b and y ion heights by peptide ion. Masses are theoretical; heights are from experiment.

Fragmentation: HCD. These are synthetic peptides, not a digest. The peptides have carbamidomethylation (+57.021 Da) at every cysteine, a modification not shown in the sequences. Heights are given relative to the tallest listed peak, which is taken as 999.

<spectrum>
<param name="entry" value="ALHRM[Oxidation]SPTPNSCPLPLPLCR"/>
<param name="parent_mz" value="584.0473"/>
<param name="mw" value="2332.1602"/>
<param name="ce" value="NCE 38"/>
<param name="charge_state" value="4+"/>
<mzs>175.119 185.128 273.147 322.187 335.150 374.522 403.533 448.234 455.732 504.258 545.286 561.280 604.796 658.370 684.811 712.356 712.363 720.357 755.423 910.456 965.560</mzs>
<intensities>247 48 42 27 29 26 82 61 215 35 495 237 177 73 191 29 29 35 999 181 31</intensities>
<ann>"y(1)" "b(2)" "y(4)²⁺" "b(3)" "y(2)" "b(10)³⁺" "b(11)³⁺" "y(3)" "b(8)²⁺" "b(9)²⁺" "y(4)" "b(10)²⁺" "b(11)²⁺" "y(5)" "b(12)²⁺" "b(6)" "y(12)²⁺" "b(19)³⁺" "y(6)" "b(8)" "y(8)"</ann>
</spectrum>

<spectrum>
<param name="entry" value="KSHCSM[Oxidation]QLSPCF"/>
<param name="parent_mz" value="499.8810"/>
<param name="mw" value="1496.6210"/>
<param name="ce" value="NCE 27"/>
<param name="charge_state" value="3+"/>
<mzs>166.086 326.117 423.170 438.179 494.721 538.237 586.763 666.778 875.350 988.434 1075.466</mzs>
<intensities>795 54 120 134 188 999 191 221 38 95 232</intensities>
<ann>"y(1)" "y(2)" "y(3)" "b(7)²⁺" "b(8)²⁺" "b(9)²⁺" "b(10)²⁺" "b(11)²⁺" "b(7)" "b(8)" "b(9)"</ann>
</spectrum>

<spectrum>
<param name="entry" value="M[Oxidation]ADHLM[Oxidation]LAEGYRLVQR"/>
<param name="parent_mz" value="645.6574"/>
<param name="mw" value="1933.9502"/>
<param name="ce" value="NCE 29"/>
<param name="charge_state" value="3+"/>
<mzs>175.119 219.080 334.107 422.688 446.262 471.166 510.783 546.301 584.250 602.844 676.361 731.285 732.903 801.433 816.897 858.946 880.927 894.465 1044.449</mzs>
<intensities>423 223 189 80 999 197 100 219 175 343 781 71 804 570 90 660 225 125 80</intensities>
<ann>"y(1)" "b(2)" "b(3)" "b(7)²⁺" "y(7)²⁺" "b(4)" "y(8)²⁺" "y(9)²⁺" "b(5)" "y(10)²⁺" "y(11)²⁺" "b(6)" "y(12)²⁺" "y(13)²⁺" "b(14)²⁺" "y(14)²⁺" "b(15)²⁺" "y(15)²⁺" "b(9)"</ann>
</spectrum>

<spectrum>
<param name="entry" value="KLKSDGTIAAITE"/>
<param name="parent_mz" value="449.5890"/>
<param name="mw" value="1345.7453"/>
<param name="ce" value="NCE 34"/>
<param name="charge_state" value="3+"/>
<mzs>148.060 229.160 242.186 249.108 286.674 362.192 365.708 370.281 422.250 457.769 493.287 549.830 572.340 600.353 629.362 730.409 843.493 914.531 985.568 1098.652</mzs>
<intensities>999 5 45 719 5 3 15 22 63 126 69 7 18 8 12 56 41 66 189 5</intensities>
<ann>"y(1)" "b(4)²⁺" "b(2)" "y(2)" "b(5)²⁺" "y(3)" "b(7)²⁺" "b(3)" "b(8)²⁺" "b(9)²⁺" "b(10)²⁺" "b(11)²⁺" "b(5)" "b(12)²⁺" "b(6)" "b(7)" "b(8)" "b(9)" "b(10)" "b(11)"</ann>
</spectrum>

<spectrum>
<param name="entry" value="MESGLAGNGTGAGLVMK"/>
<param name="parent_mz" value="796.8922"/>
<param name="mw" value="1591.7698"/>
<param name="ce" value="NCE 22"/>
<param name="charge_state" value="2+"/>
<mzs>147.113 261.090 278.153 348.122 377.222 405.144 518.228 547.327 589.265 646.286 666.851 675.386 760.329 776.433 833.455 947.498 1004.519 1075.556 1188.641 1216.563 1245.662 1315.631 1332.694</mzs>
<intensities>99 218 315 58 108 91 364 76 279 65 323 153 122 76 245 241 999 950 116 66 103 167 226</intensities>
<ann>"y(1)" "b(2)" "y(2)" "b(3)" "y(3)" "b(4)" "b(5)" "y(5)" "b(6)" "b(7)" "y(15)²⁺" "y(7)" "b(8)" "y(8)" "y(9)" "y(10)" "y(11)" "y(12)" "y(13)" "b(14)" "y(14)" "b(15)" "y(15)"</ann>
</spectrum>

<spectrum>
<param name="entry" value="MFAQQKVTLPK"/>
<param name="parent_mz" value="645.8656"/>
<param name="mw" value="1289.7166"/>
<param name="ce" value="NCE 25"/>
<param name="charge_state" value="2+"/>
<mzs>147.113 244.166 279.116 350.153 357.250 458.297 467.744 471.293 478.212 506.811 557.366 580.345 606.270 685.461 734.365 813.519 833.434 934.482 941.578 1012.615 1047.566 1159.683</mzs>
<intensities>66 999 195 110 110 121 9 52 61 497 89 265 70 117 44 167 141 102 118 255 453 45</intensities>
<ann>"y(1)" "y(2)" "b(2)" "b(3)" "y(3)" "y(4)" "b(8)²⁺" "y(8)²⁺" "b(4)" "y(9)²⁺" "y(5)" "y(10)²⁺" "b(5)" "y(6)" "b(6)" "y(7)" "b(7)" "b(8)" "y(8)" "y(9)" "b(9)" "y(10)"</ann>
</spectrum>

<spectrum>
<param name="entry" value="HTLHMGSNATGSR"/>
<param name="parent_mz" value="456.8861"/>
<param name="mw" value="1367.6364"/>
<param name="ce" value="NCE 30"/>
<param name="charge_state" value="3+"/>
<mzs>175.119 210.614 239.114 245.132 262.151 310.652 319.172 339.163 352.198 382.679 420.220 439.701 440.701 475.219 489.257 491.257 509.230 525.743 565.772 605.300 616.296 620.297 677.319 692.332 749.354 764.351 878.394 880.394 1017.453</mzs>
<intensities>103 14 241 486 21 134 300 352 300 132 662 293 47 143 703 507 217 14 66 337 144 57 23 323 999 15 21 319 16</intensities>
<ann>"y(1)" "y(4)²⁺" "b(2)" "b(4)²⁺" "y(2)" "b(5)²⁺" "y(3)" "b(6)²⁺" "b(3)" "b(7)²⁺" "y(4)" "b(8)²⁺" "y(9)²⁺" "b(9)²⁺" "b(4)" "y(5)" "y(10)²⁺" "b(10)²⁺" "y(11)²⁺" "y(6)" "y(12)²⁺" "b(5)" "b(6)" "y(7)" "y(8)" "b(7)" "b(8)" "y(9)" "y(10)"</ann>
</spectrum>